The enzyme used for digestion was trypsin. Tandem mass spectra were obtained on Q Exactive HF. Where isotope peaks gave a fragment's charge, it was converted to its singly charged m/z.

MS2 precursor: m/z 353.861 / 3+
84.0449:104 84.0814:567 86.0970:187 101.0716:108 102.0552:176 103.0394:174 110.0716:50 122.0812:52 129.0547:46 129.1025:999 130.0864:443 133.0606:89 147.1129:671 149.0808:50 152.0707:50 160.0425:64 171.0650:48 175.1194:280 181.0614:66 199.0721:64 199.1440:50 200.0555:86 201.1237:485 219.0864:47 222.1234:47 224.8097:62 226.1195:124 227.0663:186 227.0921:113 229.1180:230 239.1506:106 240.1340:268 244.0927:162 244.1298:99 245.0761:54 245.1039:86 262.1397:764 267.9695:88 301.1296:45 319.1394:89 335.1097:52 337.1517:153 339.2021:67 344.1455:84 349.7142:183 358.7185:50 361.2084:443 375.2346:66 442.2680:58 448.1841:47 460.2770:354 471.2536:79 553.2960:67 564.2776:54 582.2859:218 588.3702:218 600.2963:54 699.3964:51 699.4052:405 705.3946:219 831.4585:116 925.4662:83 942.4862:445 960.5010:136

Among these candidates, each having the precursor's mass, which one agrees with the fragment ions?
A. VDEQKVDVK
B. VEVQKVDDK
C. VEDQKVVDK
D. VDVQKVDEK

Candidate C. A count of matched b and y ions gives 8 for A, 5 for B, 11 for C and 2 for D.

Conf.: confident
What each peak is:
| m/z | ion |
|---|---|
| 84.0449 | Imm-E-H2O |
| 84.0814 | Imm-K-NH3 |
| 101.0716 | Imm-Q |
| 102.0552 | Imm-E |
| 129.1025 | y1-H2O |
| 130.0864 | y1-NH3 |
| 147.1129 | y1 |
| 199.1440 | int(VV) |
| 201.1237 | a2 |
| 227.0663 | int(ED-H2O) |
| 229.1180 | b2 |
| 244.0927 | int(DQ) |
| 244.1298 | y2-H2O |
| 245.0761 | int(ED) |
| 262.1397 | y2 |
| 344.1455 | b3 |
| 349.7142 | y6-H2O++ |
| 358.7185 | y6++ |
| 361.2084 | y3 |
| 442.2680 | y4-H2O |
| 460.2770 | y4 |
| 471.2536 | int(DQKV) |
| 582.2859 | b5-H2O |
| 588.3702 | y5 |
| 600.2963 | b5 |
| 699.4052 | y6-NH3 |
| 831.4585 | y7 |
| 942.4862 | y8-H2O |
| 960.5010 | y8 |